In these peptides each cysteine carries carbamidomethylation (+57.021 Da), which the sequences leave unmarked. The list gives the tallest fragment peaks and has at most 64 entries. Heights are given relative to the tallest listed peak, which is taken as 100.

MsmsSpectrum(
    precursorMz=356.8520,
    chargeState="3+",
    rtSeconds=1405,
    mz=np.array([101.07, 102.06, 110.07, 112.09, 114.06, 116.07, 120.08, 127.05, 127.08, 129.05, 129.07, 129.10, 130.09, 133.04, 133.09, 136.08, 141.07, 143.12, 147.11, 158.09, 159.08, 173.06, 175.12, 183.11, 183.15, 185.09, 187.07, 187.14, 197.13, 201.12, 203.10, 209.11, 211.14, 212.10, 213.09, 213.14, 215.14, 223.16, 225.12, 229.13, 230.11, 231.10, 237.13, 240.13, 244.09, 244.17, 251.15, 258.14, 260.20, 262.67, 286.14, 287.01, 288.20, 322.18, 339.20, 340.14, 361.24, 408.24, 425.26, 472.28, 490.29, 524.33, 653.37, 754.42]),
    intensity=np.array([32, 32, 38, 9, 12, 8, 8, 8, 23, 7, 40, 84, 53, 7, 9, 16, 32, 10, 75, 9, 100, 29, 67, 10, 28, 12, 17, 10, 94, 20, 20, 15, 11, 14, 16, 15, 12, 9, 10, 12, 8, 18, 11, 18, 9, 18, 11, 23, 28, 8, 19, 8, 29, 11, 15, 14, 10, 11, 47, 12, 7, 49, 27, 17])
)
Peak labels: y_1 +R = 175.12, y_2 +I = 288.20, y_3 +H = 425.26, y_3^2 = 213.14, y_4 +V = 524.33, y_4^2 = 262.67, y_5 +E = 653.37, y_6 +T = 754.42, b_2 +DA = 187.07, b_3 +G = 244.09, y_1-NH3 = 158.09, y_3-NH3 = 408.24, a_2 = 159.08, internal-GAT-H2O = 212.10, internal-GAT = 230.11, Imm-E = 102.06, Imm-H = 110.07, Imm-R-NH3 = 112.09
Interpretation: DAGATEVHIR
Assignment confidence: secure
Modified residues: none | Precursor error: -1.7 ppm | Backbone bonds with an ion: 8 of 9 | Protein match: Amidophosphoribosyltransferase (Prat2, Q967S0) | Position in protein: 452-461 | Organism: Drosophila melanogaster | Precursor neutral mass: 1067.534 Da

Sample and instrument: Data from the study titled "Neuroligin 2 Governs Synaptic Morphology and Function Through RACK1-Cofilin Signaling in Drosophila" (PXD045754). The sample material stems from Drosophila melanogaster. Protein cleavage by trypsin. Acquisition: HCD on Q Exactive.